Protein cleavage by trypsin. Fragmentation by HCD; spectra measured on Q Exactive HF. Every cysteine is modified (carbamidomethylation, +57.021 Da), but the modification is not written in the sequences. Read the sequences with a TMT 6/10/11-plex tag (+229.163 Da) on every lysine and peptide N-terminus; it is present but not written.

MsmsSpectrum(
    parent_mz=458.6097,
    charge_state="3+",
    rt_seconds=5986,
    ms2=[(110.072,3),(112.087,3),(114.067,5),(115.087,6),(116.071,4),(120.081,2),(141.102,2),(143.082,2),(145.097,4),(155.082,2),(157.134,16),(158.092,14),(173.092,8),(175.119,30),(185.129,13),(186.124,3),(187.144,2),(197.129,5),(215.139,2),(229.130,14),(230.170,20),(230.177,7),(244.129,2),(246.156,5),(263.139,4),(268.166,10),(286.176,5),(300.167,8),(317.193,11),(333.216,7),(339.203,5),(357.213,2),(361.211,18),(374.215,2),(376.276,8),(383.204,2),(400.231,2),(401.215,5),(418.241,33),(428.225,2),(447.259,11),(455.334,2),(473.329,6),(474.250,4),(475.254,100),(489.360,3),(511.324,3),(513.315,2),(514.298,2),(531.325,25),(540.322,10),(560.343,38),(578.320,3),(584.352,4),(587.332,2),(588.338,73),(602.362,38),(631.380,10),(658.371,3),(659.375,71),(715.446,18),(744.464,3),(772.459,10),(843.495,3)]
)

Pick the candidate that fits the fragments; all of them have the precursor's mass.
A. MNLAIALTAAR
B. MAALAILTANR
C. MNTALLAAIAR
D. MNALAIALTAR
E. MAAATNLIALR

A, sequence MNLAIALTAAR. Matched b and y ions by option: 13 for A, 2 for B, 4 for C, 8 for D and 2 for E.

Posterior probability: 0.99
Assignments: 112.09 imm R-NH3, 115.09 AA-CO internal, 143.08 AA internal, 145.10 TA-CO internal, 155.08 TA-H2O internal, 157.13 LA-CO internal, 158.09 y1-NH3, 173.09 TA internal, 175.12 y1, 185.13 LA internal, 187.14 LT-CO internal, 197.13 LT-H2O internal, 215.14 LT internal, 229.13 y2-NH3, 230.17 cleaved tag, 244.13 TAA internal, 246.16 y2, 268.17 ALT-H2O internal, 286.18 ALT internal, 300.17 y3-NH3, 317.19 y3, 333.22 a1, 357.21 ALTA internal, 361.21 b1, 400.23 y4-H2O, 401.22 y4-NH3, 418.24 y4, 447.26 a2, 475.25 b2, 513.32 y5-H2O, 514.30 y5-NH3, 531.33 y5, 560.34 a3, 584.35 y6-H2O, 588.34 b3, 602.36 y6, 631.38 a4, 659.38 b4, 715.45 y7, 744.46 a5, 772.46 b5, 843.50 b6